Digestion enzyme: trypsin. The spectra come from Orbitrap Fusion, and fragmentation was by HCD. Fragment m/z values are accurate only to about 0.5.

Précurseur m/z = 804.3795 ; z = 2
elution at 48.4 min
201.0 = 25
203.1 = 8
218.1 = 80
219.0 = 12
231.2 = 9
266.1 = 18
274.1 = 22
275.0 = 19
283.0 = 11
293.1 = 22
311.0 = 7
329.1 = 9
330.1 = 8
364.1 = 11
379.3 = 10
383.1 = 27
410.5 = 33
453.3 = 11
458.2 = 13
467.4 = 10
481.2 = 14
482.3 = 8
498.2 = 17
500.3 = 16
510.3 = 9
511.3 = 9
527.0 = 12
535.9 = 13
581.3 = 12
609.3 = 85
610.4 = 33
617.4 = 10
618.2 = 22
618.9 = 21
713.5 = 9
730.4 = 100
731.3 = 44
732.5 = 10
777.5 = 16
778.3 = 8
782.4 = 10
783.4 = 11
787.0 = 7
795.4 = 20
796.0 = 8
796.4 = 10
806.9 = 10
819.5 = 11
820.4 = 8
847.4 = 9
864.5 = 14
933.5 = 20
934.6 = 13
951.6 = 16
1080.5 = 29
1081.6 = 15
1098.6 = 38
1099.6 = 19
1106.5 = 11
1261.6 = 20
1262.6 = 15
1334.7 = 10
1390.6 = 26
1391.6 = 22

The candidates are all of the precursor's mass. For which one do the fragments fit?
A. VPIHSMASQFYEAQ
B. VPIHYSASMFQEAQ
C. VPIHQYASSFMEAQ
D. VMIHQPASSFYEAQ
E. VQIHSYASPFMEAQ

D (VMIHQPASSFYEAQ). Matched b and y ion counts: 7 for A, 5 for B, 4 for C, 12 for D and 4 for E.

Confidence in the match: confident, 99%
Peak labels: 218.1 (y2), 510.3 (y4), 231.2 (b2), 481.2 (b4), 609.3 (b5), 777.5 (b7), 864.5 (b8), 951.6 (b9), 1098.6 (b10), 1261.6 (b11), 1390.6 (b12), 329.1 (y3-H2O), 847.4 (b8-NH3), 933.5 (b9-H2O), 1080.5 (b10-H2O), 203.1 (a2), 453.3 (a4), 581.3 (a5), 795.4 (p-H2O++), 610.4 (b5 iso1), 778.3 (b7 iso1), 934.6 (b9-H2O iso1), 1099.6 (b10 iso1), 1262.6 (b11 iso1), 1391.6 (b12 iso1)